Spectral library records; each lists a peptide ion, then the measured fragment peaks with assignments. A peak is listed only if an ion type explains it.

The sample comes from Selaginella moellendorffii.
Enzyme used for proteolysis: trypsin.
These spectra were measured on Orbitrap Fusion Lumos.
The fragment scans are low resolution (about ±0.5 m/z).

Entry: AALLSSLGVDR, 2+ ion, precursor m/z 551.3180
290.2|9 "y2"
369.3|14 "b4"
389.3|13 "y3"
446.3|33 "y4"
542.2|100 "p-H2O++"
559.6|10 "y5"
638.5|16 "b7-H2O"
646.5|24 "y6"
647.7|10 "y6 iso1"
656.6|17 "b7"
657.4|10 "b7 iso1"
713.7|8 "b8"
733.5|45 "y7"
734.6|14 "y7 iso1"
846.7|22 "y8"
959.7|13 "y9"
Conf.: 99%